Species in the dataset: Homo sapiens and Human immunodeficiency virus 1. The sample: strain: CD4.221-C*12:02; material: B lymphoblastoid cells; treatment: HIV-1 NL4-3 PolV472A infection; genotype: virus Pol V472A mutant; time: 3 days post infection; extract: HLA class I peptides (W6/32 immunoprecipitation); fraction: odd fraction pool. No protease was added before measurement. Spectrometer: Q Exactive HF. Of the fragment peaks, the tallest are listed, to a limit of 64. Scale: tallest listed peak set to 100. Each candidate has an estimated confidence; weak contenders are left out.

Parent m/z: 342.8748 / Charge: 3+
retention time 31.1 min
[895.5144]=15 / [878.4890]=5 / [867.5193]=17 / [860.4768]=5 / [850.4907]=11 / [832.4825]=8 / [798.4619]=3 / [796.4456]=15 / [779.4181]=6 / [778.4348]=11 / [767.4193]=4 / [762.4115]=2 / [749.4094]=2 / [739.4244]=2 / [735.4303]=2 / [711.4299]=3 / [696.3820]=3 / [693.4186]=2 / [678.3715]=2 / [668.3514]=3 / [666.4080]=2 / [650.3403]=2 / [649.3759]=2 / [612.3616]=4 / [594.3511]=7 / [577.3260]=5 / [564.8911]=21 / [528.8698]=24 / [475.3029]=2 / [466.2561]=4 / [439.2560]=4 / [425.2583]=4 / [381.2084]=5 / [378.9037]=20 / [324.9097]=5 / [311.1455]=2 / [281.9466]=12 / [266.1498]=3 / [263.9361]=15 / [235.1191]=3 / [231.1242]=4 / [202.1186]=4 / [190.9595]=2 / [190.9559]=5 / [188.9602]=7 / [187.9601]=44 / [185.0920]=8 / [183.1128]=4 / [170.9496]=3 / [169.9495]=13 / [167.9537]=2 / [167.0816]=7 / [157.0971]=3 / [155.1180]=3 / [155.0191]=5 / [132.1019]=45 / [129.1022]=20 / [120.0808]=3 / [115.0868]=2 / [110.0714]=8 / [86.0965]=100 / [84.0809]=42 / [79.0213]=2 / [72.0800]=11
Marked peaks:
* 72.0800 = imm. V
* 84.0809 = imm. K-NH3
* 86.0965 = imm. L/I
* 110.0714 = imm. H
* 120.0808 = imm. F
* 132.1019 = y1
* 183.1128 = b2-NH3
* 439.2560 = b8-H2O++
* 475.3029 = b4
* 594.3511 = b5-H2O
* 612.3616 = b5
* 778.4348 = b7-H2O
* 779.4181 = b7-NH3
* 796.4456 = b7
* 867.5193 = a8
* 878.4890 = b8-NH3
* 895.5144 = b8
Match: KAFKHPSVL (prob. 0.99)
Mods: none | Chemical formula: C49H79N13O11 | Monoisotopic mass: 1025.6022 Da | Precursor error: +0.4 ppm | Share of listed intensity explained: 49% | Backbone bonds with an ion: 4 of 8 | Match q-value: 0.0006 | Species: Homo sapiens | Precursor neutral mass: 1025.603 Da